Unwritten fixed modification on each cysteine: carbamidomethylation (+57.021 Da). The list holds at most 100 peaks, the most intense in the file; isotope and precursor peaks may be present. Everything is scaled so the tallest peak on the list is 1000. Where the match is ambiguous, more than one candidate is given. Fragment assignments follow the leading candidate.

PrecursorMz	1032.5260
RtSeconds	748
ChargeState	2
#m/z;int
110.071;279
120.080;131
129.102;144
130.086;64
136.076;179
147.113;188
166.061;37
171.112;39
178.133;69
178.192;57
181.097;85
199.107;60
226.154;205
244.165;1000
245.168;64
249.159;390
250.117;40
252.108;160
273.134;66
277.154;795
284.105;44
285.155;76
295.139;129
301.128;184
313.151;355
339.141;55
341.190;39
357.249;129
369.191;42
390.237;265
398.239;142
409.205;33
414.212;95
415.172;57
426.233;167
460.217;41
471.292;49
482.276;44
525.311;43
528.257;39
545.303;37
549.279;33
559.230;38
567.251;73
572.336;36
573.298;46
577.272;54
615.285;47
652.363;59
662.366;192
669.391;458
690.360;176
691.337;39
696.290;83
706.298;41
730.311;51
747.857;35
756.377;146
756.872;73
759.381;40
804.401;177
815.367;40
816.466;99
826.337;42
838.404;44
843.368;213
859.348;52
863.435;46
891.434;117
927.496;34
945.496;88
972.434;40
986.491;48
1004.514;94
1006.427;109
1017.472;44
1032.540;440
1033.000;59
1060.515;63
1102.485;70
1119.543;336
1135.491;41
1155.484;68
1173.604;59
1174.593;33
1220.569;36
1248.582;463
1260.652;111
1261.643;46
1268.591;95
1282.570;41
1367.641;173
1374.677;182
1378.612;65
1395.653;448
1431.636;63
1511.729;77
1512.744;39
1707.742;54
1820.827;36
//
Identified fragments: 147.113: y1 +K, 244.165: y2 +P, 357.249: y3 +L, 471.292: y4 +N, 572.336: y5 +T, 669.391: y6 +P, 816.466: y7 +F, 945.496: y8 +E, 1060.515: y9 +D, 1173.604: y10 +L, 1260.652: y11 +S, 1374.677: y12 +N, 1511.729: y13 +H, 756.377: y13++, 277.154: b2 +IY, 390.237: b3 +L, 690.360: b5 +YH, 804.401: b6 +N, 891.434: b7 +S, 1004.514: b8 +L, 1119.543: b9 +D, 1248.582: b10 +E, 1395.653: b11 +F, 129.102: y1-H2O, 130.086: y1-NH3, 226.154: y2-H2O, 652.363: y6-NH3, 927.496: y8-H2O, 747.857: y13-NH3++, 1378.612: b11-NH3, 249.159: a2, 662.366: a5, 863.435: a7, 171.112: int PT-CO, 181.097: int PT-H2O, 199.107: int PT, 252.108: int HN, 273.134: int YH-CO, 295.139: int PTN-H2O, 301.128: int YH, 313.151: int PTN, 339.141: int HNS, 414.212: int LYH, 415.172: int YHN, 426.233: int PTNL, 460.217: int FPTN, 528.257: int LYHN, 577.272: int YLYH, 110.071: immonium H, 120.080: immonium F, 136.076: immonium Y, 245.168: y2 M+1, 756.872: y13++ M+1, 1512.744: y13 M+1
Peptide candidates:
  IYLYHNSLDEFPTNLPK (99%)
Monoisotopic mass: 2063.0364 Da; Precursor error: +0.5 ppm; Observed mass: 2063.037 Da; Stretches of unproven order: I1-Y2

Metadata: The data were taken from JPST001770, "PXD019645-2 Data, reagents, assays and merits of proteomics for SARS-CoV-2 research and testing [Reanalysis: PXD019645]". The enzyme used for digestion was trypsin. Mass spectrometer: Orbitrap Fusion Lumos.